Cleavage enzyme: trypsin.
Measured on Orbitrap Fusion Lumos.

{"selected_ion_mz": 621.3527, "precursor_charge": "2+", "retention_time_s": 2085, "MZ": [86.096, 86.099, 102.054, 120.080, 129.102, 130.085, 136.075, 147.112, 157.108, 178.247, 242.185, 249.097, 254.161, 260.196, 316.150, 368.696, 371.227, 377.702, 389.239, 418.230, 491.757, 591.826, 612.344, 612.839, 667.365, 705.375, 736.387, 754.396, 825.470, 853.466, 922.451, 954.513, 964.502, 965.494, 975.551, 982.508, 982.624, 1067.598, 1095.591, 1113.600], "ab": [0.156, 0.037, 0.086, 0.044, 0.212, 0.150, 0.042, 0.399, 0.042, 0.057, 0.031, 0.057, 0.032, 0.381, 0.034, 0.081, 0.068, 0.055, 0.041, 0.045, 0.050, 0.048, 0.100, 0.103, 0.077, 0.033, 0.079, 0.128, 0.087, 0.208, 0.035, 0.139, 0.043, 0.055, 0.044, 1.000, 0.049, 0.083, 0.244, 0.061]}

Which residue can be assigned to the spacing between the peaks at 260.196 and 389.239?
Peak-to-peak difference 129.043; matches glutamate (E), residue mass 129.043.

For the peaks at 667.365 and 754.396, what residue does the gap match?
It works out to 87.031, which fits serine (S) (residue mass 87.032).

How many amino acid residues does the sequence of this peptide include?
The peptide has 10 residues.

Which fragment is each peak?
982.51 b8
147.11 y1
260.20 y2
1095.59 b9
129.10 y1-H2O
853.47 b7
86.10 imm. L/I
130.09 y1-NH3
954.51 a8
754.40 b6
612.84 precursor-NH3^2+
612.34 precursor-H2O^2+
825.47 a7
102.05 imm. E
1067.60 a9
368.70 b6-H2O^2+
736.39 b6-H2O
667.37 b5
371.23 y3-H2O
377.70 b6^2+
491.76 b8^2+
418.23 b7-H2O^2+
964.50 b8-H2O
389.24 y3
316.15 internal SVE
254.16 b2
242.19 y2-H2O

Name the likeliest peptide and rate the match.
RPWNLSVEIK
Confidence: 99%

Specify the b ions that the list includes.
b2, b5, b6, b7, b8 and b9.

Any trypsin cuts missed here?
None present.

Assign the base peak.
m/z 982.508 is assigned as b8, that is, the first 8 residues (RPWNLSVE), charge 1+.

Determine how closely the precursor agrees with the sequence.
The calculated m/z comes out at 621.3537, for an error of -1.6 ppm.